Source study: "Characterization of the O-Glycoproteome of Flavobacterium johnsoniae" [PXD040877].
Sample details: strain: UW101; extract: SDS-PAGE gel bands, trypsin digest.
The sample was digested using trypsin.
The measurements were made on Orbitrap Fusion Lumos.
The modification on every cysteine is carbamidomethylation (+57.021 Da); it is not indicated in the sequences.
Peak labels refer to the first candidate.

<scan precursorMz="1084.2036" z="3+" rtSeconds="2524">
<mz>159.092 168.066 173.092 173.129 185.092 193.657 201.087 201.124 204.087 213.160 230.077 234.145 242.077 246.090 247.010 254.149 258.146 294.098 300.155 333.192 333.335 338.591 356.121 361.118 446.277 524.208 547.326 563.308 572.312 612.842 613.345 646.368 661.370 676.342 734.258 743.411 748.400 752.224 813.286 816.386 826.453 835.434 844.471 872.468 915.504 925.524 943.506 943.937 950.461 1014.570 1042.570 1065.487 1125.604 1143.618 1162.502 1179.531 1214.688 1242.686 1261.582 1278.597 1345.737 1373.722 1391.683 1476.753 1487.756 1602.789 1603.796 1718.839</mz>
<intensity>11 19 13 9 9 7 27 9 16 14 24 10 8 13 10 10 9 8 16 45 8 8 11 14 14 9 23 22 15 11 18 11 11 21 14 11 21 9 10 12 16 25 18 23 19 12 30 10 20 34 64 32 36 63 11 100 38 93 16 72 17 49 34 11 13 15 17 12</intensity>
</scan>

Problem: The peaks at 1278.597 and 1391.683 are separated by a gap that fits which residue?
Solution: Delta = 113.086; match: leucine or isoleucine (L/I) (residue mass 113.084).

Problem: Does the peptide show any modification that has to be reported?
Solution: No.

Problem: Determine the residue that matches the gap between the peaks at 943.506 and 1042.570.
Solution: The residue mass of valine (V) is 99.068, which matches the gap of 99.064.

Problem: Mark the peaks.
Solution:
159.092,imm. W
173.092,a2
173.129,int. VT-CO
201.087,b2
201.124,int. VT
213.160,int. LV
230.077,int. ND
246.090,int. MN
258.146,int. GSL
300.155,b3
333.192,y2
361.118,int. MND
446.277,y3
547.326,y4
563.308,b11-H2O++
572.312,b11++
612.842,b12-H2O++
661.370,y5
676.342,b6
748.400,y6
835.434,y7
844.471,a8
872.468,b8
915.504,a9
943.506,b9
950.461,y8
1014.570,a10
1042.570,b10
1065.487,y9
1125.604,b11-H2O
1143.618,b11
1162.502,y10-NH3
1179.531,y10
1214.688,a12
1242.686,b12
1261.582,y11-NH3
1278.597,y11
1345.737,a13
1373.722,b13
1391.683,y12
1602.789,b15
1603.796,b15 iso1

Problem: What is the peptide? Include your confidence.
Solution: AEVYGRPVAVTVMNDGSLLVNDDSSNTIWK (0.99)

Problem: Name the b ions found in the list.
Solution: b2, b3, b6, b8, b9, b10, b11, b12, b13 and b15.

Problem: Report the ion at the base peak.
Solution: That peak, m/z 1179.531, is y10: the last 10 residues (NDDSSNTIWK), charge 1+.